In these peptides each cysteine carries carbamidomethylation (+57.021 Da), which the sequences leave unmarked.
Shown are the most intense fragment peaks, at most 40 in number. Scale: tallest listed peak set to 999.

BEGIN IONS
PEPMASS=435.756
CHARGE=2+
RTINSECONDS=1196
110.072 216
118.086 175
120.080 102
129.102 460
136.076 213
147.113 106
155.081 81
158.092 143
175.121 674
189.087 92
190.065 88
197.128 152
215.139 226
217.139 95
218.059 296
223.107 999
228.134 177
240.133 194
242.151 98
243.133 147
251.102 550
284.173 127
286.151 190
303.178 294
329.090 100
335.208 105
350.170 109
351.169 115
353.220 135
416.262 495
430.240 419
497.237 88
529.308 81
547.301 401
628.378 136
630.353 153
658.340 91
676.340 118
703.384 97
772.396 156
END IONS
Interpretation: LEVVPGTR, probability 75%; else ELVGPVTR, probability 25%
Another sequence also explains some of the peaks.
Measured neutral mass: 869.497 Da
Peaks accounted for for the leading candidate: y(1) at 175.121, y(4) at 430.240, y(5) at 529.308, y(6) at 628.378, b(2) at 243.133, y(1)-NH3 at 158.092, a(2) at 215.139, int VVPG at 353.220

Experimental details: Species of origin: Bos taurus. The study follows how the rumen epithelium of dairy calves changes in protein make-up from birth to after weaning. Male Holstein calves were sampled at day 0, 30, 60 and 90 of age, five per age. Their rumen epithelium was profiled by label-free shotgun proteomics. Conditions of this sample: strain: Holstein; material: rumen epithelium. Proteins were digested with trypsin. MS2 spectra: HCD, acquired on Q Exactive HF.